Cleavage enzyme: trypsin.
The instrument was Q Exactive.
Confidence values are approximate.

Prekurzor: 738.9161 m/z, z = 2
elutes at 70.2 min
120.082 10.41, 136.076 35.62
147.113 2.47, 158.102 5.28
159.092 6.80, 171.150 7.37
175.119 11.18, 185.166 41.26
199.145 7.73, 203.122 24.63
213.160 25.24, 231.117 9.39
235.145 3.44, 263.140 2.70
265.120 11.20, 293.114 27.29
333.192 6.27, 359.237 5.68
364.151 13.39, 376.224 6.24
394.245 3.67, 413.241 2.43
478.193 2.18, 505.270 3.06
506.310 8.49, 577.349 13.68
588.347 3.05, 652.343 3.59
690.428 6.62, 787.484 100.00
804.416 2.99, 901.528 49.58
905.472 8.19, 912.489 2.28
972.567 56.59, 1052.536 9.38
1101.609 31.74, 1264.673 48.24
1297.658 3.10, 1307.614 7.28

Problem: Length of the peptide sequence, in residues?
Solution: 13 residues in total.

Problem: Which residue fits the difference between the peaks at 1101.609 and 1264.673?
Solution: The spacing of 163.064 matches tyrosine (Y), whose residue mass is 163.063.

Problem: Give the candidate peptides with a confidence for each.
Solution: LVYEANPIAFLAR
Estimated confidence: 99%

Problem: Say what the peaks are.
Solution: y1 = 175.12, y3 = 359.24, y4 = 506.31, y5 = 577.35, y6 = 690.43, y7 = 787.48, y7^2 = 394.25, y8 = 901.53, y9 = 972.57, y10 = 1101.61, y11 = 1264.67, b2 = 213.16, b3 = 376.22, b4 = 505.27, a2 = 185.17, int VY-CO = 235.15, int VY = 263.14, int YE-CO = 265.12, int YE = 293.11, int YEA = 364.15, int YEAN = 478.19, immonium F = 120.08, immonium Y = 136.08

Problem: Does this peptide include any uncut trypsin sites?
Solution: None.

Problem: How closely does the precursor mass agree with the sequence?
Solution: Against the calculated m/z of 738.9141, the error is +2.7 ppm.

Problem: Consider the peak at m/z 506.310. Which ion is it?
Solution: You are looking at y4 at m/z 506.310, which corresponds to the last 4 residues (FLAR), charge 1+.